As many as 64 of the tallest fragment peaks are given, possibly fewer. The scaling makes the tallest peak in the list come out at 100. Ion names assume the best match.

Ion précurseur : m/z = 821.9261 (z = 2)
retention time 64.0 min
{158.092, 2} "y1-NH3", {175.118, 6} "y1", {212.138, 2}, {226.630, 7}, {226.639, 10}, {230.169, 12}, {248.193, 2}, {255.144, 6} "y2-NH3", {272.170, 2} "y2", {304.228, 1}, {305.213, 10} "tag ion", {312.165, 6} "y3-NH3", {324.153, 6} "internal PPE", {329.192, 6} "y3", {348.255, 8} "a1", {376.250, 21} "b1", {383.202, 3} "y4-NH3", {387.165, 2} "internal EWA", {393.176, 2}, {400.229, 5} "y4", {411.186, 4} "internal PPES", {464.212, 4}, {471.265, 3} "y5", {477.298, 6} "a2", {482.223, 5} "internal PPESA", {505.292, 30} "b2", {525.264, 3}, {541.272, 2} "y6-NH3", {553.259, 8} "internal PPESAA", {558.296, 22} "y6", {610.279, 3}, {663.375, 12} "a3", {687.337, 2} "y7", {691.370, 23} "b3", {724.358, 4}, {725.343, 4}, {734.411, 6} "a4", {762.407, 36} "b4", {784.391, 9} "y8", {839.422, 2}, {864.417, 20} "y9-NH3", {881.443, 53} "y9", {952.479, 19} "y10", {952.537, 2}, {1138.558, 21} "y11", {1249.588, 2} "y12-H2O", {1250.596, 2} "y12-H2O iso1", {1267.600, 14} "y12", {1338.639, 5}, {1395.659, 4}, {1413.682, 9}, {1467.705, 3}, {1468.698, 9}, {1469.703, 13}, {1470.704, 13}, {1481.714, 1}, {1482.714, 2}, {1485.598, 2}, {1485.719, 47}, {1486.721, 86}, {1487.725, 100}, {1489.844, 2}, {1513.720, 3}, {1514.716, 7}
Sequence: [+304.2071]-AEWAPPESAAGPR
Confidence: 0.99
PTMs: a TMTpro tag on the N-terminus | Monoisotopic mass: 1641.8436 Da | Cleavages seen: 12 of 12 | From protein: Xaa-Arg dipeptidase (Pm20d2, A3KG59) | Location: 88-100 | Taxon: Mus musculus | Precursor neutral mass: 1641.838 Da | Stretches of unproven order: none

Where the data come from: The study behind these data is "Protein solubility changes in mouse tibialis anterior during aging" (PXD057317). Biological source: Mus musculus. Sample details: material: tibialis anterior muscle; fraction: 54. Digestion of the proteins employed trypsin. Which instrument and fragmentation? Orbitrap Exploris 480 and HCD.